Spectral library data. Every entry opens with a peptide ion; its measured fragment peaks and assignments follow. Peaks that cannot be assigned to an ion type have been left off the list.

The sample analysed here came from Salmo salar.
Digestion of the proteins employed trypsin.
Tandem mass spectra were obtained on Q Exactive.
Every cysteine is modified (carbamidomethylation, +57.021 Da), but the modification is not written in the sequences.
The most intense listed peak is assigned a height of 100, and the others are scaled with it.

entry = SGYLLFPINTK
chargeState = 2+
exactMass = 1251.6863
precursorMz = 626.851
183.149, 22 (int PI-CO)
211.144, 15 (int PI)
308.124, 82 (b(3))
325.186, 24 (int PIN)
345.176, 12 (y(3)-NH3)
362.203, 43 (y(3))
393.214, 14 (a(4))
421.206, 22 (b(4))
426.234, 13 (int PINT)
475.288, 7 (y(4))
554.334, 10 (y(5)-H2O)
572.339, 100 (y(5))
719.409, 60 (y(6))
832.491, 27 (y(7))
945.579, 8 (y(8))
END
ID confidence: very strong, 99%

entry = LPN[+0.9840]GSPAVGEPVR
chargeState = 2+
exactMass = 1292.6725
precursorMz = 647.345
169.097, 5 (int PA)
175.119, 10 (y(1))
183.149, 9 (a(2))
211.145, 4 (b(2))
213.087, 20 (int PN[+0.9840])
270.108, 12 (int PN[+0.9840]G)
354.212, 5 (y(3)-NH3)
357.140, 19 (int PN[+0.9840]GS)
371.240, 16 (y(3))
412.734, 6 (y(8)++)
442.226, 6 (a(5))
452.214, 4 (b(5)-H2O)
470.224, 5 (b(5))
500.282, 1 (y(4))
557.304, 24 (y(5))
590.800, 19 (y(12)++)
656.371, 11 (y(6))
727.409, 11 (y(7))
807.437, 3 (y(8)-NH3)
824.461, 100 (y(8))
911.493, 10 (y(9))
950.498, 1 (y(10)-H2O)
968.514, 27 (y(10))
1065.530, 3 (y(11)-H2O)
1083.542, 36 (y(11))
1180.600, 9 (y(12))
END
ID confidence: very strong, 99%

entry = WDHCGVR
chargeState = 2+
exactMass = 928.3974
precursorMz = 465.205
159.092, 44 (immonium W)
175.119, 100 (y(1))
314.653, 21 (y(5)++)
331.208, 18 (y(3))
456.692, 25 (p-NH3++)
491.240, 60 (y(4))
628.297, 19 (y(5))
743.322, 61 (y(6))
END
ID confidence: very strong, 99%